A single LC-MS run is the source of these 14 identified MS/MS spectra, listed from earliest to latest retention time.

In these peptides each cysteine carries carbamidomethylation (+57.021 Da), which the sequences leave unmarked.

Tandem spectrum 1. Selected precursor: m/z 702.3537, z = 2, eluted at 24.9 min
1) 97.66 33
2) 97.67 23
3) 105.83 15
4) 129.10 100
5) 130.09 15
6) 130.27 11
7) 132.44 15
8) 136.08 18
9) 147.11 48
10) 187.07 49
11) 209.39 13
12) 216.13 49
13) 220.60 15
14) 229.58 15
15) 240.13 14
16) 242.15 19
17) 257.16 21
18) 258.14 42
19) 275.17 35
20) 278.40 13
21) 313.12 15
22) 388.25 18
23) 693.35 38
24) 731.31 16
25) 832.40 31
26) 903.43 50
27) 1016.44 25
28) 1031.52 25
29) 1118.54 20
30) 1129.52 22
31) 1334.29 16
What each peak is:
y(1)-H2O	129.10
y(8)	903.43
internal-SK	216.13
b(2)	187.07
y(1)	147.11
a(3)	258.14
p-H2O²⁺	693.35
y(2)	275.17
y(7)	832.40
y(9)	1031.52
b(10)	1016.44
b(11)	1129.52
y(2)-H2O	257.16
internal-IQ	242.15
y(3)	388.25
y(1)-NH3	130.09
Assignment: EGVSKAEAEDIQK (confidence 0.95)
Molecular formula: C58H98N16O24
Mass error: -0.8 ppm
Share of listed intensity explained: 70%

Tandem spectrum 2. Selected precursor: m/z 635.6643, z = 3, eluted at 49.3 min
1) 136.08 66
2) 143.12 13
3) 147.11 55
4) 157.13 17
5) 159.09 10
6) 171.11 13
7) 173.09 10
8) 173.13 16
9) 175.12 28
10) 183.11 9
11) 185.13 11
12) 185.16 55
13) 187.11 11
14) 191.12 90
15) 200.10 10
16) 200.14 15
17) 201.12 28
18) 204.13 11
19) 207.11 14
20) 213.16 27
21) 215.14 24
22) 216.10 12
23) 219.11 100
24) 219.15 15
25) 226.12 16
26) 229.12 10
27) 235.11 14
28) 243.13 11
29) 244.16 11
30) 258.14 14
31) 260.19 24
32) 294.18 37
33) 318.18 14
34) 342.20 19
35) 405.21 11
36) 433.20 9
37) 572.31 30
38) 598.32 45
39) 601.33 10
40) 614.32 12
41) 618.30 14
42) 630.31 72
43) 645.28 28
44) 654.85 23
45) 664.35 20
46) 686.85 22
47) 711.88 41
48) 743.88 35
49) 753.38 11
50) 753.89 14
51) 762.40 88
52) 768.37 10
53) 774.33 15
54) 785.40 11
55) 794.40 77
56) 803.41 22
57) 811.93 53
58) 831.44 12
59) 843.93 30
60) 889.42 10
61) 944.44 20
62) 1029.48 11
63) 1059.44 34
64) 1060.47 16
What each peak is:
b(2)	219.11
a(2)	191.12
y(15)-CH4SO²⁺	762.40
y(15)²⁺	794.40
y(12)²⁺	630.31
y(16)-CH4SO²⁺	811.93
y(12)-CH4SO²⁺	598.32
y(14)-CH4SO²⁺	711.88
y(14)²⁺	743.88
y(16)²⁺	843.93
y(1)	175.12
y(13)-CH4SO²⁺	654.85
y(13)²⁺	686.85
y(6)	664.35
b(3)	318.18
p-CH4SO³⁺	614.32
y(15)-H2O²⁺	785.40
Assignment: AFVTNIGGRTSHSAIM[+15.9949]AR (confidence 0.90)
Molecular formula: C80H133N27O25S
Mass error: +1.3 ppm
Share of listed intensity explained: 46%

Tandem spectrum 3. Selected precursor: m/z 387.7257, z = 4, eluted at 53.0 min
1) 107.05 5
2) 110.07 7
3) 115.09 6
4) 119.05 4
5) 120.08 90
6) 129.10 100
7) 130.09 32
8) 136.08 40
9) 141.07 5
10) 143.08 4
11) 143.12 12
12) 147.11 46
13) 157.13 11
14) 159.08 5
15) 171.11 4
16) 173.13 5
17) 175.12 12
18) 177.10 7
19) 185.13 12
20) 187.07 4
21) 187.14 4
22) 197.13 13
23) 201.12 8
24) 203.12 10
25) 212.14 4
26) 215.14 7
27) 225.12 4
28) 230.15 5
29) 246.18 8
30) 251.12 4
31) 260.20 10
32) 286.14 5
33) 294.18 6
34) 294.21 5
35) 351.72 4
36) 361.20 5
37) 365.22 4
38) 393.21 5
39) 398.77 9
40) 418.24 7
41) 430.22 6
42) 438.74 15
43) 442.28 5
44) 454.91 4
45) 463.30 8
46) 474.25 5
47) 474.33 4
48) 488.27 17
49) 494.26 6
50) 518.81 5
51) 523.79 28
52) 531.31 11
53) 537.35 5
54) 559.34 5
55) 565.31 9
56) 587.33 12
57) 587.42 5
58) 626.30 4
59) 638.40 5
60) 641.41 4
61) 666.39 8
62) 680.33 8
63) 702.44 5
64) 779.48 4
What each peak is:
y(1)-H2O	129.10
y(1)	147.11
imm. Y	136.08
y(1)-NH3	130.09
y(2)	260.20
y(7)²⁺	398.77
y(8)²⁺	463.30
b(4)	494.26
y(9)-H2O²⁺	518.81
b(3)	393.21
b(2)	230.15
b(2)-H2O	212.14
a(3)	365.22
y(3)²⁺	187.14
Assignment: TKYTEEVRPALLK (confidence 0.99)
Molecular formula: C70H118N18O21
Mass error: +1.2 ppm
Share of listed intensity explained: 38%

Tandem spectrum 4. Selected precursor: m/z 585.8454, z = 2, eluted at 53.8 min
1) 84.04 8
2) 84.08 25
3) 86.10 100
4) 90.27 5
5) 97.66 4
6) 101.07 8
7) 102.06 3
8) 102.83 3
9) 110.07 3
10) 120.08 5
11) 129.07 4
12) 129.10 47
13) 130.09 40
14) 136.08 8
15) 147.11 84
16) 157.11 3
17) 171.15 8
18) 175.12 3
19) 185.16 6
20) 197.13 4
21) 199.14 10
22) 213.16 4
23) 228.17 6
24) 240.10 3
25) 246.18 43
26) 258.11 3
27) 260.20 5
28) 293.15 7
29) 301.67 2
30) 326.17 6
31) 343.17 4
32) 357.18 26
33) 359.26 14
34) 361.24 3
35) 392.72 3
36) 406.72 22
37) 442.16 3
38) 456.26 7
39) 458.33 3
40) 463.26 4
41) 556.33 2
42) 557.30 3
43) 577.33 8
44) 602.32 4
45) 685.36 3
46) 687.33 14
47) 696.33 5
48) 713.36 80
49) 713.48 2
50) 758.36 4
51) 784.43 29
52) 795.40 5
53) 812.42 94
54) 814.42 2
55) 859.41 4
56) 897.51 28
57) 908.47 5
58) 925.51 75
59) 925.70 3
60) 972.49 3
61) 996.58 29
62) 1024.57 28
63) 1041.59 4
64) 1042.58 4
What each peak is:
imm. L/I	86.10
b(7)	812.42
y(1)	147.11
b(6)	713.36
b(8)	925.51
y(1)-H2O	129.10
y(2)	246.18
y(1)-NH3	130.09
a(7)	784.43
a(9)	996.58
b(9)	1024.57
a(8)	897.51
b(6)²⁺	357.18
imm. K-NH3	84.08
b(7)²⁺	406.72
y(3)	359.26
imm. Q	101.07
p-NH3²⁺	577.33
imm. E-H2O	84.04
b(5)²⁺	293.15
b(4)	456.26
y(2)-H2O	228.17
internal-VL-CO	185.16
b(6)-NH3	696.33
b(7)-NH3	795.40
b(3)	343.17
b(8)²⁺	463.26
internal-VL	213.16
a(6)	685.36
y(4)	458.33
imm. E	102.06
internal-EQ-H2O	240.10
internal-EQ	258.11
Assignment: RGELEQVLVK (confidence 0.99)
Molecular formula: C51H91N15O16
Mass error: -0.5 ppm
Share of listed intensity explained: 86%

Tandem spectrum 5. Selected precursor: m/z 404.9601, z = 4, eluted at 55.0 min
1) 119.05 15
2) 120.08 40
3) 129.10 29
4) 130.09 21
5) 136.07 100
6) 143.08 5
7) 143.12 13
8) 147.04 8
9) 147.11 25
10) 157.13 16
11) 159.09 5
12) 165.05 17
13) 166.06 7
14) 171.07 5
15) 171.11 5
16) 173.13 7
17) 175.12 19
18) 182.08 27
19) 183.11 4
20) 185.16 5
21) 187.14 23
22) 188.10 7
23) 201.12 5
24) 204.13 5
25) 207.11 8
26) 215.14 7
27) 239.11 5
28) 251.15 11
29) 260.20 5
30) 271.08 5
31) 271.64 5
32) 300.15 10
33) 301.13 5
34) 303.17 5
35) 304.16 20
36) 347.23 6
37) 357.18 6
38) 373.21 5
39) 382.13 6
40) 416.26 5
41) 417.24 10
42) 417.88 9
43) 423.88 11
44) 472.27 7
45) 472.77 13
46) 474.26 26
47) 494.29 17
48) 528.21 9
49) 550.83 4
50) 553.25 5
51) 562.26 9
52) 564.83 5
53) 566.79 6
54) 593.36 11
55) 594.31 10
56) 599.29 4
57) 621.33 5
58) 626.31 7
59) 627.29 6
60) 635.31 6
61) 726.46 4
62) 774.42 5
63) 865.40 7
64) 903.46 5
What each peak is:
imm. Y	136.07
y(1)-H2O	129.10
y(1)	147.11
y(1)-NH3	130.09
y(10)³⁺	423.88
a(2)	207.11
y(10)-H2O²⁺	626.31
y(10)²⁺	635.31
y(9)²⁺	566.79
y(7)	903.46
y(6)	774.42
imm. W	159.09
Assignment: YAIHTQEGWRLDK (confidence 0.90)
Molecular formula: C73H109N21O21
Mass error: +0.4 ppm
Share of listed intensity explained: 31%

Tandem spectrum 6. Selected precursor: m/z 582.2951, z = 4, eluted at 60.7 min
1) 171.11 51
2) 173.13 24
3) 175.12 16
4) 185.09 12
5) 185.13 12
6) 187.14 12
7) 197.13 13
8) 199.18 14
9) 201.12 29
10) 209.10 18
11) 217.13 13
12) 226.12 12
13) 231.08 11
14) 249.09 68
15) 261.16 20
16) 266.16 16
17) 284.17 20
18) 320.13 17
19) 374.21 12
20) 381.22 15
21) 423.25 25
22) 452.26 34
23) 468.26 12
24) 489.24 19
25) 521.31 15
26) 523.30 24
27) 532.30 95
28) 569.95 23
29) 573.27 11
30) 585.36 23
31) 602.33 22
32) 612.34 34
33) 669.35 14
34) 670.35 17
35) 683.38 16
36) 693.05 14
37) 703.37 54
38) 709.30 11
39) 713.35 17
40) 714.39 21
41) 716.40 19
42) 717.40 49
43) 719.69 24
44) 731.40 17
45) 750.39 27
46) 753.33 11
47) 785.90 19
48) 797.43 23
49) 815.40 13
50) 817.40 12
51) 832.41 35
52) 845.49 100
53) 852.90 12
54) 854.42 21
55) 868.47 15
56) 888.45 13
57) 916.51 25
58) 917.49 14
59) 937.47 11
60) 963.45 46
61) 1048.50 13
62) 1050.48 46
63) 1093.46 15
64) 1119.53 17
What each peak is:
y(9)²⁺	532.30
b(2)	171.11
y(4)	452.26
y(13)²⁺	750.39
y(9)-H2O²⁺	523.30
y(15)³⁺	569.95
y(15)²⁺	854.42
y(2)	284.17
y(14)²⁺	785.90
y(18)³⁺	670.35
y(2)-H2O	266.16
y(3)	381.22
Assignment: GLM[+15.9949]TTVHAYTGDQRLVDAPHK (confidence 0.90)
Molecular formula: C100H160N30O32S
Mass error: -1.0 ppm
Share of listed intensity explained: 24%
Probably co-isolated: M[+15.9949]TAPQVFIGGK [z=2] - b(2) 249.09, y(3) 261.16, b(3) 320.13, y(5) 521.31, y(8) 845.49

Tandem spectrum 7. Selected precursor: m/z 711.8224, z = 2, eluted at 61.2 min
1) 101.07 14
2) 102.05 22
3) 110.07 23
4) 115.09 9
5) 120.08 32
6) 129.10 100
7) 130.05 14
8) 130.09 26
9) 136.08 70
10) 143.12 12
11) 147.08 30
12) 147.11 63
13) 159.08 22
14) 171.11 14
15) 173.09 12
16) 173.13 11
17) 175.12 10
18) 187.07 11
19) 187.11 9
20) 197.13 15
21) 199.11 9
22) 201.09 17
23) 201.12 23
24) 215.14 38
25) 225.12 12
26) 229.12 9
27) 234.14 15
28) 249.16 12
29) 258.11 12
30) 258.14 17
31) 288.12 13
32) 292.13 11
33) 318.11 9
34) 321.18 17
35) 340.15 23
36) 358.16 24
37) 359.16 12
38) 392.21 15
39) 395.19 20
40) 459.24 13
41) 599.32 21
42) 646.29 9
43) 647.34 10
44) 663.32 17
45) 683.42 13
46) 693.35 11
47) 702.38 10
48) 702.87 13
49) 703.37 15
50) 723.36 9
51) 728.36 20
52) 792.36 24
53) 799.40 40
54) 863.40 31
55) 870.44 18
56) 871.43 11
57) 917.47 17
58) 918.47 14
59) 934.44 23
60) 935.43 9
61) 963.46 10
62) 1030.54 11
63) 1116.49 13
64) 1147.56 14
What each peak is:
y(8)-CH4SO	799.40
a(2)	215.14
y(8)	863.40
y(1)	147.08
y(7)	792.36
b(3)	358.16
b(3)-H2O	340.15
y(9)	934.44
a(1)	102.05
y(6)-CH4SO	599.32
y(7)-CH4SO	728.36
y(9)-CH4SO	870.44
y(6)	663.32
y(2)-NH3	201.09
y(1)-NH3	130.05
imm. Q	101.07
b(10)-H2O	1116.49
b(2)-H2O	225.12
internal-DMA	318.11
y(6)-NH3	646.29
Assignment: ELDMAAEAM[+15.9949]RAAQ (confidence 0.99)
Molecular formula: C56H95N17O22S2
Mass error: +1.6 ppm
Share of listed intensity explained: 34%

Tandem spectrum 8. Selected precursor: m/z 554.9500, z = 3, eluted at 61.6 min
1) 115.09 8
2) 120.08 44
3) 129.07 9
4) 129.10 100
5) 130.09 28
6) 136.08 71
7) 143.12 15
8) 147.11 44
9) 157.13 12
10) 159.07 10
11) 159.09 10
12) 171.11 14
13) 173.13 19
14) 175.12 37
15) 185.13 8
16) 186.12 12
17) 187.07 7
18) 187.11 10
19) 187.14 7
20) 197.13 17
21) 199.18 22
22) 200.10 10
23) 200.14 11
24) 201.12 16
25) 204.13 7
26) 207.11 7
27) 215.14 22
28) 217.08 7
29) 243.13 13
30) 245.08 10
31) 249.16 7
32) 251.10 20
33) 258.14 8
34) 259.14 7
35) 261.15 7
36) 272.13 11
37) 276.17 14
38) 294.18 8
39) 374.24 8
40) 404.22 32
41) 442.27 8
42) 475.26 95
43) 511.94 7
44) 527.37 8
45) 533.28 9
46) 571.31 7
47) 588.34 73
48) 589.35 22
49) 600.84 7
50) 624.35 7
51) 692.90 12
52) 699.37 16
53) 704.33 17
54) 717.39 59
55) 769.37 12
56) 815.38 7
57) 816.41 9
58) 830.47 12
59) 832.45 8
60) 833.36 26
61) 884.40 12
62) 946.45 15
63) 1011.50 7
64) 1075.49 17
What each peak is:
y(4)	475.26
y(5)	588.34
y(6)	717.39
y(1)	175.12
y(3)	404.22
b(6)	704.33
b(9)	1075.49
y(6)-H2O	699.37
b(8)	946.45
y(2)	276.17
b(7)-CH4SO	769.37
y(7)	830.47
b(2)	200.14
y(2)-NH3	259.14
Assignment: AKEIM[+15.9949]DELEIAQTR (confidence 0.98)
Molecular formula: C69H119N19O26S
Mass error: -0.8 ppm
Share of listed intensity explained: 35%

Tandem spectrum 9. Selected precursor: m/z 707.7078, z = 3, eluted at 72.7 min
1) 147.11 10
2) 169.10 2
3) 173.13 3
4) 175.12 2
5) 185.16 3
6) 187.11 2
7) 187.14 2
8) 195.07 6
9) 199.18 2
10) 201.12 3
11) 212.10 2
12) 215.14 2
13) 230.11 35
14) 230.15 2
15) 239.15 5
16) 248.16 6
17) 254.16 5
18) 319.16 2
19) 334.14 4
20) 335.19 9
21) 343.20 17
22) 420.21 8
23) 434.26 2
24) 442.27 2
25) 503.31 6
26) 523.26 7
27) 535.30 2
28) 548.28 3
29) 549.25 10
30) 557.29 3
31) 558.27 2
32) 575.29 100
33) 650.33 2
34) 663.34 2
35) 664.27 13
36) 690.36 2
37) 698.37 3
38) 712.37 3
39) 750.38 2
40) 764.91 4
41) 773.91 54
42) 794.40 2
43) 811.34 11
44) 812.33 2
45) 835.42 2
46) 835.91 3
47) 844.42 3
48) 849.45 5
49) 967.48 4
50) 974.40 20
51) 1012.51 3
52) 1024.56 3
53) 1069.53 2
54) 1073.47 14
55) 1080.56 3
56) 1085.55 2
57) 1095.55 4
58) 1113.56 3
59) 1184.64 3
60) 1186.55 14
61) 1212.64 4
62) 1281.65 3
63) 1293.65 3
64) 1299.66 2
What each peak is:
b(5)	575.29
y(15)²⁺	773.91
y(1)	147.11
y(3)	335.19
internal-PRPGD	523.26
y(2)	248.16
internal-PR	254.16
b(2)-NH3	239.15
y(15)-H2O²⁺	764.91
internal-TV-CO	173.13
internal-TV	201.12
y(10)	1024.56
b(16)²⁺	844.42
b(14)²⁺	712.37
y(6)	698.37
b(16)-NH3²⁺	835.91
y(13)	1293.65
b(16)-H2O²⁺	835.42
internal-VS	187.11
y(4)	434.26
y(5)	535.30
y(2)-H2O	230.15
internal-VS-H2O	169.10
Assignment: VRFGDPRPGDVAGVYTVSTK (confidence 0.90)
Molecular formula: C94H149N27O29
Mass error: +0.1 ppm
Share of listed intensity explained: 50%

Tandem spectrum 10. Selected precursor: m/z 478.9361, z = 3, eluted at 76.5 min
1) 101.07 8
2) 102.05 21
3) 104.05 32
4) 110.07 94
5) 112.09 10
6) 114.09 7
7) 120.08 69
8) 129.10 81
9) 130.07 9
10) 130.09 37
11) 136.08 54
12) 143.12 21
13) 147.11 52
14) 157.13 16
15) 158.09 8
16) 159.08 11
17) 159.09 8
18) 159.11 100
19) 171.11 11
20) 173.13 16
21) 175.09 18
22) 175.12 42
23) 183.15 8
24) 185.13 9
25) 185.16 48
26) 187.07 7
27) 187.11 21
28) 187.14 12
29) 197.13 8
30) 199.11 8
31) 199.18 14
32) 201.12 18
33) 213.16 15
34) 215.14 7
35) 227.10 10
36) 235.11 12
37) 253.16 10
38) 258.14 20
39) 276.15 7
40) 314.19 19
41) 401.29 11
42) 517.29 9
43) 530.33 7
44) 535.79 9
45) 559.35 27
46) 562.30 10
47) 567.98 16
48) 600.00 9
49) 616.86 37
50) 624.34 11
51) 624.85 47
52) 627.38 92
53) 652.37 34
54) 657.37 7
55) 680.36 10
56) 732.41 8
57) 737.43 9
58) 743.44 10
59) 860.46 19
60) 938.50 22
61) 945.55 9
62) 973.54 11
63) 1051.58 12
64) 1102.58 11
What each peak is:
a(2)	159.11
y(1)-H2O	129.10
imm. Y	136.08
y(1)	147.11
y(11)²⁺	624.85
y(1)-NH3	130.09
b(2)	187.11
imm. E	102.05
b(3)	258.14
y(6)	680.36
imm. R-NH3	112.09
b(7)-H2O	737.43
y(2)-NH3²⁺	130.07
y(5)	517.29
y(2)	276.15
Assignment: SVAERIVYGALEK (confidence 0.99)
Molecular formula: C64H107N17O20
Mass error: -0.9 ppm
Share of listed intensity explained: 34%

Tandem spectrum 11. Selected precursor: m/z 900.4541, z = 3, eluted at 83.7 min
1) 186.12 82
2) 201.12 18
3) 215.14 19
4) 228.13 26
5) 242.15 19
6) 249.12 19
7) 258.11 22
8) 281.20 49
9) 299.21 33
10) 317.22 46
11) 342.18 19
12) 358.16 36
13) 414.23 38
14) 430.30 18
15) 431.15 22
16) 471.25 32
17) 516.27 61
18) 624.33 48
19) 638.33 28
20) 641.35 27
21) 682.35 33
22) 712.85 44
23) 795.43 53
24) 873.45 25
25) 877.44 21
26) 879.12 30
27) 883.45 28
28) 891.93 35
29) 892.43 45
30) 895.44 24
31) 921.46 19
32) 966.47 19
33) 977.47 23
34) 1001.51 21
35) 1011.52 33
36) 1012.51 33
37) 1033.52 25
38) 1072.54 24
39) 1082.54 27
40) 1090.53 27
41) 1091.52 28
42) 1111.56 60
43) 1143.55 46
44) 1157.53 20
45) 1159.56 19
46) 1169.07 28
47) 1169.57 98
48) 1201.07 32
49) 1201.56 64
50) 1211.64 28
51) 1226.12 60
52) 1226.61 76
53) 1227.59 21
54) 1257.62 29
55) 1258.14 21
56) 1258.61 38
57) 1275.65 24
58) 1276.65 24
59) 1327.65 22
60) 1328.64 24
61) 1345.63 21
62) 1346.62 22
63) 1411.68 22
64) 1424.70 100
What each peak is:
y(14)	1424.70
y(11)	1169.57
b(2)	186.12
y(12)	1226.61
y(22)-CH4SO²⁺	1111.56
y(7)	795.43
b(3)-H2O	281.20
y(22)²⁺	1143.55
y(14)²⁺	712.85
b(12)-NH3	1258.61
b(4)	414.23
y(6)	682.35
y(9)	1011.52
b(3)	299.21
b(5)	471.25
y(23)²⁺	1201.07
p-CH4SO³⁺	879.12
y(24)²⁺	1257.62
y(23)-CH4SO²⁺	1169.07
b(12)²⁺	638.33
y(10)	1082.54
y(20)²⁺	1033.52
b(12) isotope	1276.65
y(13) isotope	1328.64
b(12)	1275.65
b(18)²⁺	895.44
y(13)	1327.65
b(11)-NH3	1159.56
internal-LT	215.14
internal-TF	249.12
Assignment: GKLDGYAM[+15.9949]RAPVPTGSATDLTFTASR (confidence 0.99)
Molecular formula: C116H187N33O39S
Mass error: +0.7 ppm
Share of listed intensity explained: 54%

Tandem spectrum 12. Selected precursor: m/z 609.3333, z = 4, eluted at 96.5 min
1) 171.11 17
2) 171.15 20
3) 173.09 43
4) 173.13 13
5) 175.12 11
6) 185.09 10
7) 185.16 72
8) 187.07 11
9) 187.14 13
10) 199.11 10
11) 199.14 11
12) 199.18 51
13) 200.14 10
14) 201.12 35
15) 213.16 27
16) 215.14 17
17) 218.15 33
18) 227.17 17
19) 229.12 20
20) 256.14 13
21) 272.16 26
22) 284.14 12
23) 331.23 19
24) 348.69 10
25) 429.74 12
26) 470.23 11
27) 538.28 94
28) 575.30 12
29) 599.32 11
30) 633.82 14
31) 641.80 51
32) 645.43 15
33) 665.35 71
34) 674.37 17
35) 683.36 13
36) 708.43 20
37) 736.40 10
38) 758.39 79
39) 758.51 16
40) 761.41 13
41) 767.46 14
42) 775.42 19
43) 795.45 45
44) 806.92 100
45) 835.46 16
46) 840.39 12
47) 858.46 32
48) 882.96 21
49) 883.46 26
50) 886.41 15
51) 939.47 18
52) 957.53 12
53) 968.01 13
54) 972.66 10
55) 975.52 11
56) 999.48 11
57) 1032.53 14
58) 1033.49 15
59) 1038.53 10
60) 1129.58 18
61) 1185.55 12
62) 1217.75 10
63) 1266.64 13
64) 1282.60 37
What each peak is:
b(2)	173.09
y(7)	858.46
y(16)²⁺ isotope	883.46
b(3)	272.16
y(16)²⁺	882.96
y(14)²⁺	775.42
y(10)	1129.58
b(10)-NH3	939.47
y(11)²⁺	633.82
y(19)²⁺	1032.53
y(12)²⁺	683.36
y(18)²⁺	968.01
y(6)	761.41
y(11)	1266.64
y(8)	957.53
y(7)²⁺	429.74
Assignment: TAVVEGLSQAIVHGDVPETLRDK (confidence 0.90)
Molecular formula: C105H176N30O36
Mass error: +7.3 ppm
Share of listed intensity explained: 21%

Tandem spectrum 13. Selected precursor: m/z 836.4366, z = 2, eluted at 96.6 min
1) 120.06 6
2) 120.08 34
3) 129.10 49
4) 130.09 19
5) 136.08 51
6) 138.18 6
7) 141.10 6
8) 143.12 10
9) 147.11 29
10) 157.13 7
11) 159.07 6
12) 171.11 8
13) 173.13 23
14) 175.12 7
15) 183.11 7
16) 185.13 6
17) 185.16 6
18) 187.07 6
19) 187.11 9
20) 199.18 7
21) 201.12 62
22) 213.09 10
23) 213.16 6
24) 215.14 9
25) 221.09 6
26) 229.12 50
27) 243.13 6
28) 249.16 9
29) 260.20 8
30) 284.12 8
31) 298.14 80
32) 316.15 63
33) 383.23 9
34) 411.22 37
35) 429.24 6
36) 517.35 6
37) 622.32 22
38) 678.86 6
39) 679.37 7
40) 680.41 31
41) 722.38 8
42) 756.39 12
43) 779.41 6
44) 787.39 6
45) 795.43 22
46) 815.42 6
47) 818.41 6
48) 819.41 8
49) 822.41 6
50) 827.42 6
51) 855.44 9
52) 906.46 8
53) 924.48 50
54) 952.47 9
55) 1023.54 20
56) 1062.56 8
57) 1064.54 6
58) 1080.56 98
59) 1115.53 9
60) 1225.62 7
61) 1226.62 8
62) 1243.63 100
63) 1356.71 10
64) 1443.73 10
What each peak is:
y(10)	1243.63
y(9)	1080.56
b(3)-H2O	298.14
b(3)	316.15
a(2)	201.12
imm. Y	136.08
b(2)	229.12
y(7)	924.48
y(1)-H2O	129.10
b(4)-H2O	411.22
y(5)	680.41
y(1)	147.11
y(10)²⁺	622.32
y(6)	795.43
y(8)	1023.54
y(1)-NH3	130.09
y(12)	1443.73
y(11)	1356.71
y(12)²⁺	722.38
y(10)-H2O isotope	1226.62
y(9)-H2O	1062.56
y(7)-H2O	906.46
y(2)	260.20
y(10)-H2O	1225.62
y(11)²⁺ isotope	679.37
internal-YG	221.09
y(11)²⁺	678.86
y(4)	517.35
p-H2O²⁺	827.42
Assignment: DLSIYGVEDYTRIK (confidence 0.99)
Molecular formula: C75H118N18O25
Mass error: +4.2 ppm
Share of listed intensity explained: 75%

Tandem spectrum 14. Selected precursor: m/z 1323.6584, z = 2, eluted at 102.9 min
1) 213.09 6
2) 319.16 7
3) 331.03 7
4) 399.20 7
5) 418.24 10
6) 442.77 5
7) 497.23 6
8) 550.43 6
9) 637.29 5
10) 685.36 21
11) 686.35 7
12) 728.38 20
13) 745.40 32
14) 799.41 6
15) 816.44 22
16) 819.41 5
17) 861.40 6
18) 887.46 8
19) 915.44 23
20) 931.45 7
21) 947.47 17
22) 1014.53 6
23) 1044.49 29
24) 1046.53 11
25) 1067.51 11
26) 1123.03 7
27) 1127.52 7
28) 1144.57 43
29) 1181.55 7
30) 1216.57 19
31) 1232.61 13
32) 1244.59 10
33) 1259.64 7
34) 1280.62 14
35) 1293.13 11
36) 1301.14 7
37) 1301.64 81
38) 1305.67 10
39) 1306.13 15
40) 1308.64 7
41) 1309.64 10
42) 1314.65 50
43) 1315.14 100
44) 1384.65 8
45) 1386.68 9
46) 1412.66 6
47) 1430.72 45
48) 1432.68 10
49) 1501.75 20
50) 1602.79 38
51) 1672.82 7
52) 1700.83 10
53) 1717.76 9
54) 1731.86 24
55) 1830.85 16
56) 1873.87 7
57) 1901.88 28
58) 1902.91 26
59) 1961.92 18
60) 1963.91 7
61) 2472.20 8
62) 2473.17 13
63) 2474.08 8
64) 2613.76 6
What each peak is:
p-NH3²⁺	1315.14
p-H2O²⁺	1314.65
y(13)	1430.72
y(21)²⁺	1144.57
y(15)	1602.79
y(7)	745.40
b(10)	1044.49
b(18)	1901.88
y(16)	1731.86
b(9)	915.44
y(8)	816.44
b(7)	685.36
y(7)-NH3	728.38
y(14)	1501.75
b(12)	1216.57
y(18)	1961.92
y(9)	947.47
b(17)	1830.85
y(11)	1232.61
y(10)	1046.53
y(4)	418.24
b(24)	2472.20
a(9)	887.46
internal-VMAP	399.20
b(11)-H2O	1127.52
y(8)-NH3	799.41
Assignment: AASELGRTEETAPTWVMAPMVATAR (confidence 0.99)
Molecular formula: C113H184N32O37S2
Mass error: +3.1 ppm
Share of listed intensity explained: 62%

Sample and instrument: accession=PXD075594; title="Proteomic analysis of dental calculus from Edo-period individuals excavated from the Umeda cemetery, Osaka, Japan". Recorded for this sample: organism: Homo sapiens; material: dental calculus (archaeological). Cleaved with trypsin. How were the spectra acquired? On Q Exactive Plus, using HCD.